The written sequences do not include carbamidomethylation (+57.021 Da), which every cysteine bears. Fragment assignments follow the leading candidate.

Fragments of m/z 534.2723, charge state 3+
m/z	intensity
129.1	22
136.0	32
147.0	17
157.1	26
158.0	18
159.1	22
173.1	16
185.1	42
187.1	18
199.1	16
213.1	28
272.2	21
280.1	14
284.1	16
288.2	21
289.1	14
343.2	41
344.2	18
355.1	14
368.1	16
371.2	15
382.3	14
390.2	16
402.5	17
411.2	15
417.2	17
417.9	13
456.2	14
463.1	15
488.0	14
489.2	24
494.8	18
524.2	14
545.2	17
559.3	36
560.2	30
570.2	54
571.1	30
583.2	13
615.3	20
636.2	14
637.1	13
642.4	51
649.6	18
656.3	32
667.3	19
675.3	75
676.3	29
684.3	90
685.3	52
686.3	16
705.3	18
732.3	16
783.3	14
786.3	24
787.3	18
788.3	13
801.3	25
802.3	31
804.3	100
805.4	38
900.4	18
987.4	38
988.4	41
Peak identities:
390.2: y3
489.2: y4
675.3: y6
804.3: y7
343.2: b3
456.2: b4
570.2: b5
684.3: b6
157.1: y1-H2O
786.3: y7-H2O
900.4: y8-NH3
667.3: b6-NH3
129.1: a1
676.3: y6 13C
685.3: b6 13C
805.4: y7 13C
Best hit: RADLNNLEGEVNTR
Match probability: 99%
Next best: n/a
Mods: none
Mass error: -0.9 ppm
Matched intensity: 39%
Backbone bonds with an ion: 8 of 13
Protein match: Chromosome segregation ATPase-like protein (Tery_1351, Q116B0)
Protein positions: 369-382
Observed mass: 1599.795 Da

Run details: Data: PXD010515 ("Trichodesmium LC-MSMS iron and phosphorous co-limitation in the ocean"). This one is from Trichodesmium erythraeum IMS101. Experimental condition: strain: IMS101. The digest was prepared with trypsin. Mass spectrometer: Orbitrap Fusion. Fragment tolerance: 0.5 m/z.